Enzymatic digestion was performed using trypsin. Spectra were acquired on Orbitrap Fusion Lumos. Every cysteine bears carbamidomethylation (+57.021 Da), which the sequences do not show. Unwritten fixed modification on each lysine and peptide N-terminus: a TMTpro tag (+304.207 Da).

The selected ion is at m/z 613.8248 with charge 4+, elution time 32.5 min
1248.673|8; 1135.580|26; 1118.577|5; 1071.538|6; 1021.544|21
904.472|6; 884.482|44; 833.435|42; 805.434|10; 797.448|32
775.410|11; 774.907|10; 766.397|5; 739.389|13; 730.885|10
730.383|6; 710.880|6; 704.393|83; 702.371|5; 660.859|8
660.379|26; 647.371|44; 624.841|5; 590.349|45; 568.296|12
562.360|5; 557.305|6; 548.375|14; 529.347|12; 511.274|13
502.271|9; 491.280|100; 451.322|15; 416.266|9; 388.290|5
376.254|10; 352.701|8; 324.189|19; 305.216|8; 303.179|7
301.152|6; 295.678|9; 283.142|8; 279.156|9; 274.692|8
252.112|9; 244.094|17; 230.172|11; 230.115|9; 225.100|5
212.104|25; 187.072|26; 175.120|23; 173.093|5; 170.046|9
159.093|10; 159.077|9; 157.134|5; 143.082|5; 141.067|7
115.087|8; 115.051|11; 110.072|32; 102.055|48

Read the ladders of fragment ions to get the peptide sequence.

The precursor appears at m/z 613.8248 with charge 4+; its neutral mass is 2451.270 Da.

Beginning at water plus a proton (19.018), read the y ions from the C-terminus:
y1 175.120: +156.102 = R
y2 303.179: +128.059 = Q
y3 416.266: +113.087 = L/I
y4 529.347: +113.081 = L/I
y6 797.448: +268.101 = a gap that could be H + M
y7 884.482: +87.034 = S
y8 1021.544: +137.062 = H
y9 1135.580: +114.036 = N
y10 1248.673: +113.093 = L/I
MH+ minus the last y ion: 1203.60 = an unread stretch

b series, reading in from the N-terminus, initial value a proton (1.007):
b1 376.254: +375.247 = A with the terminal +304.21
b2 491.280: +115.026 = D
b3 590.349: +99.069 = V
b4 647.371: +57.022 = G
b5 704.393: +57.022 = G
b6 833.435: +129.042 = E
b7 904.472: +71.037 = A

Across the two ladders, b 904.472 to the complement of y 1248.673: 300.14 = a gap that could be H + Y, or N + W

Partial sequence: ADVGGEA[300.14]LNHS[268.101]LLQR. Mass does not tell L from I, so L stands for either.

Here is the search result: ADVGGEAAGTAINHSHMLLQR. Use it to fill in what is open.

300.14 = AGTA (calculated 300.143)
268.101 = HM (calculated 268.099)
Calculated mass 2451.261 Da; observed 2451.270 Da.

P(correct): 99%
Marked peaks: 175.12: y1 | 303.18: y2 | 416.27: y3 | 529.35: y4 | 797.45: y6 | 884.48: y7 | 1021.54: y8 | 511.27: y8(2+) | 1135.58: y9 | 568.30: y9(2+) | 1248.67: y10 | 624.84: y10(2+) | 710.88: y12(2+) | 739.39: y13(2+) | 774.91: y14(2+) | 376.25: b1 | 491.28: b2 | 590.35: b3 | 647.37: b4 | 704.39: b5 | 833.44: b6 | 904.47: b7 | 502.27: y8-H2O(2+) | 702.37: y12-NH3(2+) | 730.38: y13-H2O(2+) | 730.89: y13-NH3(2+) | 766.40: y14-NH3(2+) | 562.36: a3 | 115.05: GG internal | 115.09: AA-CO internal | 141.07: GT-H2O internal | 143.08: AA internal | 159.08: GT internal | 173.09: TA internal | 187.07: GE internal | 212.10: AGT-H2O internal | 225.10: HS internal | 230.12: AGT internal | 244.09: GGE internal | 252.11: NH internal | 301.15: AAGT internal | 102.06: imm. E | 110.07: imm. H | 305.22: whole tag | 775.41: y14(2+) 13C